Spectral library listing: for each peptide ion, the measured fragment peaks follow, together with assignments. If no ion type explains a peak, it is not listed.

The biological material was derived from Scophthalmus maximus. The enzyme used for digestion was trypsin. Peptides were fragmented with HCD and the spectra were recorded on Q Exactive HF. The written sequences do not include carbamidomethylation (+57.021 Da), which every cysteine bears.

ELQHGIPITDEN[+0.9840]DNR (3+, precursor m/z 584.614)
BEGIN PEAKS
1. 110.07  17 [Imm-H]
2. 175.12  7 [y1]
3. 183.15  32 [internal IP-CO]
4. 211.14  11 [internal IP]
5. 215.14  8 [a2]
6. 217.08  16 [internal TD]
7. 289.16  39 [y2]
8. 312.19  6 [internal PIT]
9. 388.21  41 [b7^2]
10. 404.19  12 [y3]
11. 427.22  5 [internal PITD]
12. 490.24  7 [b4-H2O]
13. 519.22  24 [y4]
14. 528.73  11 [y9-H2O^2]
15. 537.74  17 [y9^2]
16. 547.26  13 [b5-H2O]
17. 565.27  25 [b5]
18. 630.26  7 [y5-H2O]
19. 648.26  37 [y5]
20. 650.36  11 [a6]
21. 660.34  29 [b6-H2O]
22. 678.36  89 [b6]
23. 763.29  50 [y6]
24. 846.33  9 [y7-H2O]
25. 864.33  100 [y7]
26. 888.50  18 [b8]
27. 977.42  7 [y8]
END PEAKS
P(correct): 99%

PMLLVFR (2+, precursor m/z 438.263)
BEGIN PEAKS
1. 120.08  33 [Imm-F]
2. 201.11  57 [a2]
3. 229.10  50 [b2]
4. 534.34  44 [y4]
5. 647.43  99 [y5]
6. 778.46  100 [y6]
END PEAKS
P(correct): 95%